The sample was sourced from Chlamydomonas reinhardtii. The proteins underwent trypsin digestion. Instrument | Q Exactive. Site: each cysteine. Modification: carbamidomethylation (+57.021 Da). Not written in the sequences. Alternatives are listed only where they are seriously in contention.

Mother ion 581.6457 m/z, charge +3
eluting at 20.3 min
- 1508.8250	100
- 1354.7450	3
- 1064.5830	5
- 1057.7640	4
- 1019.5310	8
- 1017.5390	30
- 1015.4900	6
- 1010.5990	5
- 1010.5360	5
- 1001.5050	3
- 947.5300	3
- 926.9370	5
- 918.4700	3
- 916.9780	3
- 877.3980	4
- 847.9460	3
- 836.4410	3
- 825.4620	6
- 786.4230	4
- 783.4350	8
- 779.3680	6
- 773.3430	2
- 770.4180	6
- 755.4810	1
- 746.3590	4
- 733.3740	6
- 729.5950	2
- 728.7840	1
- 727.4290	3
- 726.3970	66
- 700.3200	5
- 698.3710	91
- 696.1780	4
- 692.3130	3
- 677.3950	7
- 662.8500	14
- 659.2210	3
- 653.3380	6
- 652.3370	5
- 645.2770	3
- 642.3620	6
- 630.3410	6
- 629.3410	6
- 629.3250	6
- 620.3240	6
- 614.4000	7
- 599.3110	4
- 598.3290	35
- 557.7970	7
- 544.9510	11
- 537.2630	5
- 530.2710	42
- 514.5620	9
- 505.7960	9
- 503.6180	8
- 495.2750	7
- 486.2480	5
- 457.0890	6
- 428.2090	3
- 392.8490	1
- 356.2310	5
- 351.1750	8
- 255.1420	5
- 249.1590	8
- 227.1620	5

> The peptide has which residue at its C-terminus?
The residue is arginine (R).

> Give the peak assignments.
mz,ion
530.2710,y5
629.3410,y6 +V
726.3970,y7 +P
825.4620,y8 +V
505.7960,y10^2 +GK
598.3290,y12^2 +NA
662.8500,y13^2 +E
698.3710,y14^2 +A
1508.8250,y15 +L
836.4410,y16^2 +Y
918.4700,b9
1017.5390,b10 +V
557.7970,b11^2 +P
255.1420,y2-NH3
1064.5830,y11-NH3
645.2770,b6-NH3
773.3430,b8-NH3
356.2310,internal AGKV

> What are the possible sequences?
AYLAENAGKVPVGSNPR
Assignment confidence: 0.99

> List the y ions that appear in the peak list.
y5, y6, y7, y8, y10, y12, y13, y14, y15 and y16.

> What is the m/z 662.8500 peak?
The m/z 662.8500 peak is y13^2, meaning the last 13 residues (ENAGKVPVGSNPR), charge 2+.

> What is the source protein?
Large ribosomal subunit protein bL28c (CHLRE_06g265800v5, A8HWS8), residues 121 to 137.